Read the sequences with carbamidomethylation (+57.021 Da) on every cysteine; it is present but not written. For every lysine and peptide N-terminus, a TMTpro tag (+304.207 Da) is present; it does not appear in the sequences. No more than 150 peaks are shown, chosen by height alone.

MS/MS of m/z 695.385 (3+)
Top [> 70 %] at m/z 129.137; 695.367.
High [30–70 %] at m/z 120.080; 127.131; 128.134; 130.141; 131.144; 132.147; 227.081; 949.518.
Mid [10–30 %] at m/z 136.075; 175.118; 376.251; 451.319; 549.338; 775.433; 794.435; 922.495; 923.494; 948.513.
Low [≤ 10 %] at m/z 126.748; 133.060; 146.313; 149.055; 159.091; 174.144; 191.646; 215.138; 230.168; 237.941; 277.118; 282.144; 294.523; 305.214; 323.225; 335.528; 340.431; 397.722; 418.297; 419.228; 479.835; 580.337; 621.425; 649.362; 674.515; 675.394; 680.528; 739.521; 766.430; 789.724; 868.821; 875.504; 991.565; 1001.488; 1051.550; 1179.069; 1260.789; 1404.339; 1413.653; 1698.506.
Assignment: AFGDVQLTPTTFLVDR (confidence 90%)
Explained intensity: 53%
Precursor neutral mass: 2083.133 Da
Order not fixed by the main ion series: F2-G3, D4-V5, L7-T8, P9-T11, F12-D15
Marked peaks:
| m/z | ion |
|---|---|
| 120.080 | imm. F |
| 127.131 | reporter |
| 128.134 | reporter |
| 129.137 | reporter |
| 130.141 | reporter |
| 131.144 | reporter |
| 132.147 | reporter |
| 175.118 | y1 |
| 305.214 | tag ion |
| 376.251 | b1 |
| 580.337 | b3 |
| 649.362 | y5 |
| 794.435 | b5 |
| 922.495 | b6 |
| 923.494 | b6 isotope |
| 948.513 | y8 |

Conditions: Digestion of the proteins employed trypsin. Instrument | Orbitrap Exploris 480. Charge deconvolution was applied to those fragments whose charge was readable.